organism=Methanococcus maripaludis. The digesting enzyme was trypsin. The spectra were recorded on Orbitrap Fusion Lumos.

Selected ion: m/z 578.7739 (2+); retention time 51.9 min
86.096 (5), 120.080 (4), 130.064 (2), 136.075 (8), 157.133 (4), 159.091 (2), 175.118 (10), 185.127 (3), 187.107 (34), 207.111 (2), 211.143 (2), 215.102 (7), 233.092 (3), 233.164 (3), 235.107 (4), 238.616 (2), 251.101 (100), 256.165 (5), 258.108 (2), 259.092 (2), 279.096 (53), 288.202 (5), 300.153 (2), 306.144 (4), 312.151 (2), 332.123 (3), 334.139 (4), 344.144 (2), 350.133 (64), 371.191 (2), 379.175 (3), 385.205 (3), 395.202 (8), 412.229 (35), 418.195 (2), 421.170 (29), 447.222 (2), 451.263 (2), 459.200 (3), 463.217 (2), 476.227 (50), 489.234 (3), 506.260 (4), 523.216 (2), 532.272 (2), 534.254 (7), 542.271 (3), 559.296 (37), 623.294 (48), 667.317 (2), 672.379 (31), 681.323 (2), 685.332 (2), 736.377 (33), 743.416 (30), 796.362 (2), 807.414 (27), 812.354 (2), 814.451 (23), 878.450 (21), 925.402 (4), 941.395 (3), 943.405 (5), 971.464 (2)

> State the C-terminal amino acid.
Arginine, i.e. R.

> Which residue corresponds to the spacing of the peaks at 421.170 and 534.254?
The gap is 113.084, which matches leucine or isoleucine (L/I), residue mass 113.084.

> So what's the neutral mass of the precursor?
The value is 1155.533 Da, the product of (m/z − 1.00728) and 2.

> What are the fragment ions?
immonium L/I at 86.096; immonium F at 120.080; immonium Y at 136.075; internal-AL-CO at 157.133; y(1) at 175.118; internal-AL at 185.127; internal-YA-CO at 207.111; internal-YA at 235.107; a(2) at 251.101; internal-AAL at 256.165; b(2) at 279.096; internal-YAA at 306.144; y(5)++ at 312.151; b(3)-H2O at 332.123; b(3) at 350.133; y(3) at 379.175; y(4)-CH4SO at 412.229; b(4) at 421.170; y(4)-NH3 at 459.200; y(4) at 476.227; a(5) at 506.260; b(5) at 534.254; y(5)-CH4SO at 559.296; y(5) at 623.294; y(6)-CH4SO at 672.379; b(6) at 681.323; y(6) at 736.377; y(7)-CH4SO at 743.416; y(7) at 807.414; y(8)-CH4SO at 814.451; y(8) at 878.450

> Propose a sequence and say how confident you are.
DYAALFPGM[+15.9949]R
Match probability: 95%

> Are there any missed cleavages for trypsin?
No.

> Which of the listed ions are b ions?
b2, b3, b4, b5 and b6.

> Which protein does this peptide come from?
S-layer protein (TIGR01564 family) (HNP90_001164, A0A7J9PGB5), residues 233 to 242.